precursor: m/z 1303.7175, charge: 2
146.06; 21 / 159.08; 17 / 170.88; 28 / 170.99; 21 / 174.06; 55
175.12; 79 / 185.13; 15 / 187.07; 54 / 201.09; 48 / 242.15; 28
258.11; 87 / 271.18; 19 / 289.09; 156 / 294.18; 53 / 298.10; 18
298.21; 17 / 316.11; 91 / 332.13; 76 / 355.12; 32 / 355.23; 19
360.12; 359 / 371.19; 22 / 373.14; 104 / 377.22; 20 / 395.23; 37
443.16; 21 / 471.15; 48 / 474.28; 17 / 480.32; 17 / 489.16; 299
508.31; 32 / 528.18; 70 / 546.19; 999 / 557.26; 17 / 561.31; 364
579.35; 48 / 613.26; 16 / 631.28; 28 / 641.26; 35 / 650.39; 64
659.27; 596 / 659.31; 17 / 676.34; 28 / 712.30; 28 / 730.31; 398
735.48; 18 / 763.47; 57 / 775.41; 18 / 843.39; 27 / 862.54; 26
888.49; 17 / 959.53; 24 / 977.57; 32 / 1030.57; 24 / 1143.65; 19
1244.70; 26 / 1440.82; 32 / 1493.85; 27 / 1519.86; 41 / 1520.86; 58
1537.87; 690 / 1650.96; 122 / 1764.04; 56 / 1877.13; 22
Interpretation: (ac)-MDAEGLALLLPPVTLAALVDSWLR [0.99]
Elemental formula: C120H196N28O34S
Monoisotopic mass: 2605.4189 Da
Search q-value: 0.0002
Source protein: Nicotinate-nucleotide pyrophosphorylase [carboxylating] (QPRT, Q15274)
Residues: 1-24
Observed mass: 2605.420 Da
Peak labels: 175.12 [y1+ +R], 474.28 [y3+ +WL], 561.31 [y4+ +S], 676.34 [y5+ +D], 775.41 [y6+ +V], 888.49 [y7+ +L], 959.53 [y8+ +A], 1030.57 [y9+ +A], 1143.65 [y10+ +L], 1244.70 [y11+ +T], 1440.82 [y13+ +PV], 1537.87 [y14+ +P], 1650.96 [y15+ +L], 1764.04 [y16+ +L], 1877.13 [y17+ +L], 174.06 [b1+ +(ac)-M], 289.09 [b2+ +D], 360.12 [b3+ +A], 489.16 [b4+ +E], 546.19 [b5+ +G], 659.27 [b6+ +L], 730.31 [b7+ +A], 843.39 [b8+ +L], 271.18 [y2-NH3+], 659.31 [y5-NH3+], 1519.86 [y14-H2O+], 1520.86 [y14-NH3+], 471.15 [b4-H2O+], 528.18 [b5-H2O+], 641.26 [b6-H2O+], 712.30 [b7-H2O+], 146.06 [a1+], 332.13 [a3+], 631.28 [a6+], 159.08 [internal-DA-CO], 185.13 [internal-LA], 187.07 [internal-DA], 201.09 [internal-AE], 242.15 [internal-GLA], 258.11 [internal-AEG], 294.18 [internal-PPV], 298.10 [internal-DAE-H2O], 298.21 [internal-LAL], 316.11 [internal-DAE], 355.23 [internal-GLAL], 371.19 [internal-AEGL], 373.14 [internal-DAEG], 395.23 [internal-PPVT], 508.31 [internal-PPVTL], 579.35 [internal-PPVTLA]

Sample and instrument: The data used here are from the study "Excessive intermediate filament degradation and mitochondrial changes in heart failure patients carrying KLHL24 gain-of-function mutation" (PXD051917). Sample from Homo sapiens. Cleaved with trypsin. Instrument = Orbitrap Exploris 480; fragmentation = HCD.